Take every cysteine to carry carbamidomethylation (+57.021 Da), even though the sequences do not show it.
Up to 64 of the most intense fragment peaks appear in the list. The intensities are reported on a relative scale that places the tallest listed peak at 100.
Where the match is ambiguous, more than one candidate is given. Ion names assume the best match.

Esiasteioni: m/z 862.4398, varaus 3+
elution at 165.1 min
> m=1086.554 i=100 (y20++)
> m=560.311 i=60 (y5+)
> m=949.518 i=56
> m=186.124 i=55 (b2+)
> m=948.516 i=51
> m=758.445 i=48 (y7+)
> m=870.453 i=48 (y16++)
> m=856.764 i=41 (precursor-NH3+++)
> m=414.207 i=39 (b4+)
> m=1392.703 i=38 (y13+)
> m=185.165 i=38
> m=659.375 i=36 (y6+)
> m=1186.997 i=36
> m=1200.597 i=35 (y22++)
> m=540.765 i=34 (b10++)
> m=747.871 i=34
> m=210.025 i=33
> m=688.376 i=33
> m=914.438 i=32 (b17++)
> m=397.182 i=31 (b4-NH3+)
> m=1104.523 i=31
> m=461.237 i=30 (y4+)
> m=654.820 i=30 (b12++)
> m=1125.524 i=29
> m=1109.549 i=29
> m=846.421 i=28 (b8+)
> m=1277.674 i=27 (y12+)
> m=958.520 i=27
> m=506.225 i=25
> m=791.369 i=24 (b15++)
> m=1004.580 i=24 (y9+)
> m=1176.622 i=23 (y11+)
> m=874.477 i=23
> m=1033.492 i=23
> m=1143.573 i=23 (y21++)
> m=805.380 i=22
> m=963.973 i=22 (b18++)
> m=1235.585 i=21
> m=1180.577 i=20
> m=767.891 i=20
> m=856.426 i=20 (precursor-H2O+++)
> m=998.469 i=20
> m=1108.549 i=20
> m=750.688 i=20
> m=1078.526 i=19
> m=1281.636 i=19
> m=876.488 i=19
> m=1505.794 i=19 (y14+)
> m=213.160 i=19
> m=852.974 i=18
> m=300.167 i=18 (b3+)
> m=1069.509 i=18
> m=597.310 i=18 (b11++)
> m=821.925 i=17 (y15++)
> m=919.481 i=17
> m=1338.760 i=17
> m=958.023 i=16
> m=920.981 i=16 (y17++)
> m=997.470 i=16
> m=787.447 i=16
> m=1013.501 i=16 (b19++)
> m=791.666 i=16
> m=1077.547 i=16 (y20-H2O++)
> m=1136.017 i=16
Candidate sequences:
1. GKNNPSFTPHLDTGDFVVVVNAEK: high
Calculated monoisotopic mass: 2584.2922 Da | Mass error: +2.1 ppm | Backbone bonds with an ion: 15 of 23 | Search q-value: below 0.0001 | Precursor neutral mass: 2584.298 Da

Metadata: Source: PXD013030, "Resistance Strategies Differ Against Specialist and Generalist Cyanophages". Protein digestion was performed with trypsin. Instrument: Q Exactive, HCD.